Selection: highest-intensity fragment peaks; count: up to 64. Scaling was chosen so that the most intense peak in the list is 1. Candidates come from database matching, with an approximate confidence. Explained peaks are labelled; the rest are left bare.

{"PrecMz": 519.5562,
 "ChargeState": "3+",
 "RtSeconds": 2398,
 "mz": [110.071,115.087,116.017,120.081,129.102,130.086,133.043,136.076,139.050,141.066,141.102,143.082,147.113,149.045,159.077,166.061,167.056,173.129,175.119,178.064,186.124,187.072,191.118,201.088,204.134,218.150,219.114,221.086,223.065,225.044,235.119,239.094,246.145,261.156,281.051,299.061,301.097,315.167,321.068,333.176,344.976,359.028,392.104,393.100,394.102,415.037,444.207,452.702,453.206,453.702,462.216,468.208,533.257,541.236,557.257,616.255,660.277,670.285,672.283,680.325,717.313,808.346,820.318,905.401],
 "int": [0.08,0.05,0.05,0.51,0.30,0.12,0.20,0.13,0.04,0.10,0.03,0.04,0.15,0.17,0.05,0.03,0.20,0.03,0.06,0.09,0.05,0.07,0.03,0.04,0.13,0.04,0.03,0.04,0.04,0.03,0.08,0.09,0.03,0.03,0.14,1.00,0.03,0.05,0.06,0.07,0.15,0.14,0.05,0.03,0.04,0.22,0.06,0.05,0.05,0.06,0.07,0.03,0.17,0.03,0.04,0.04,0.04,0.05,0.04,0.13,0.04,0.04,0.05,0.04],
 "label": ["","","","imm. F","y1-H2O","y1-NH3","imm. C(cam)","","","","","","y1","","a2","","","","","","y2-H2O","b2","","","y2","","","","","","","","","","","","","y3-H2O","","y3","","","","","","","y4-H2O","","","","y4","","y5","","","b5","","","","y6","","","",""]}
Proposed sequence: ADDK[Carbamidomethyl]ETC[Carbamidomethyl]FAEEGK
Est. probability: 0.30
Lower-ranked matches: ADD[Carbamidomethyl]KETC[Carbamidomethyl]FAEEGK [0.20]; ADDKE[Carbamidomethyl]TC[Carbamidomethyl]FAEEGK [0.20]

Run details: Organism: Homo sapiens. The proteins had been digested by trypsin. Which instrument? Q Exactive HF.